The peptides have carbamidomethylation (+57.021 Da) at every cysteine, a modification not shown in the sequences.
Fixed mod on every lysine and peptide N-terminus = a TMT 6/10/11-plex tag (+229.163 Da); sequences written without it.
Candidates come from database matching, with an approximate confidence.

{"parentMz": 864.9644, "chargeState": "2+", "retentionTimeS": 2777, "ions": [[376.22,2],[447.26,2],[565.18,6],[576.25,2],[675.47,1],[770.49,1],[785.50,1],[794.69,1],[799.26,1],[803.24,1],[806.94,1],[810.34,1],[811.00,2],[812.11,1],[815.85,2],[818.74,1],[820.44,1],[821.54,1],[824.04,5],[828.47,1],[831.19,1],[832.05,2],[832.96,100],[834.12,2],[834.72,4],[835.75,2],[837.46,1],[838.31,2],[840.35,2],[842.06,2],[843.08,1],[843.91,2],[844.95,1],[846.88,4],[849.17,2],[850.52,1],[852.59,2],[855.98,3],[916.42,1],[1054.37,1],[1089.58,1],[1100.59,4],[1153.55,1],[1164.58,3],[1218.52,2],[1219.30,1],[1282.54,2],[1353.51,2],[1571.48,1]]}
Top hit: GYDM(+15.99)TLQVEAK (probable, 90%)
Molecular formula: C70[13C]8H127N15[15N]2O24S; Monoisotopic mass: 1727.9170 Da; Share of listed intensity explained: 11%; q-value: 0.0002; Neutral mass: 1727.914 Da; Residues the ladder does not order: G1-D3, M4-V8
Peak identities: y1 376.22; y2 447.26; b3 565.18; prec-H2O^2 855.98; b8 1153.55; y8 1164.58; b9 1282.54

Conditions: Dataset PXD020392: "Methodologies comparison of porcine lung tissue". Sampled organism(s): Sus scrofa domesticus. The digestion used trypsin. Note that the data were acquired on Orbitrap Fusion Lumos with CID fragmentation. Expect fragment mass errors of up to 0.5 m/z.